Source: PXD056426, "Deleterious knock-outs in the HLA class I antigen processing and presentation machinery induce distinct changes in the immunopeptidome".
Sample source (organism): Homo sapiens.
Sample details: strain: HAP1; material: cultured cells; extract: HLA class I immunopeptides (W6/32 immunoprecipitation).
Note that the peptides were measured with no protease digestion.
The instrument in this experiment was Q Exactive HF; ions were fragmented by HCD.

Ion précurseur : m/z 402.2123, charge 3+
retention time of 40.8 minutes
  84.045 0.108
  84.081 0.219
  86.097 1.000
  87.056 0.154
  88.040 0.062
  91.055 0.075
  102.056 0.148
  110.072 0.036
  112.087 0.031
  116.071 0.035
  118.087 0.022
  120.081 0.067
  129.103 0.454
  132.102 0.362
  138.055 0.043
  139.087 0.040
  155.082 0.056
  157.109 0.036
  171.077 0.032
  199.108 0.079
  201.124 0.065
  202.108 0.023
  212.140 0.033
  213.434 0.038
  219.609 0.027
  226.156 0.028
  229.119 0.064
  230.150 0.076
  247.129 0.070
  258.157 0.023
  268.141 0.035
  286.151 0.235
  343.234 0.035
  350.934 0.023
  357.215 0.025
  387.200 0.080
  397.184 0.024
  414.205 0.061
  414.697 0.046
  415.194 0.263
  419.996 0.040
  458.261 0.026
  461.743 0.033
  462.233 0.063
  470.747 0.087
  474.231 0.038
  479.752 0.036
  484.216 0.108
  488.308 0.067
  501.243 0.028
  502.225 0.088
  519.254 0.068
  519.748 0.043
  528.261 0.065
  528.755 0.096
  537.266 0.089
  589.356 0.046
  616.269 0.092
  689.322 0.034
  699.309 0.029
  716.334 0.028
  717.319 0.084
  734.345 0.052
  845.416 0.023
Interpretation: REESNTKIDL (high, 99%)
PTMs: none | Calculated monoisotopic mass: 1203.6095 Da | Precursor error: +4.6 ppm | Protein: Vigilin (HDLBP, Q00341) | Protein positions: 608-617 | Measured neutral mass: 1203.615 Da | Residues whose order the peaks leave open: R1-E2
Peaks accounted for: 84.045 = Imm-E-H2O, 84.081 = Imm-K-NH3, 86.097 = Imm-L/I, 87.056 = Imm-N, 88.040 = Imm-D, 102.056 = Imm-E, 112.087 = Imm-R-NH3, 132.102 = y1, 212.140 = int TK-H2O, 229.119 = y2-H2O, 230.150 = int TK, 247.129 = y2, 258.157 = a2, 268.141 = b2-H2O, 286.151 = b2, 343.234 = int TKI, 357.215 = int KID, 387.200 = a3, 397.184 = b3-H2O, 414.205 = b7-H2O^2+, 414.697 = b7-NH3^2+, 415.194 = b3, 458.261 = int TKID, 470.747 = b8-H2O^2+, 474.231 = a4, 479.752 = b8^2+, 484.216 = b4-H2O, 488.308 = y4, 502.225 = b4, 528.261 = b9-H2O^2+, 528.755 = b9-NH3^2+, 537.266 = b9^2+, 589.356 = y5, 616.269 = b5, 689.322 = a6, 699.309 = b6-H2O, 717.319 = b6, 845.416 = b7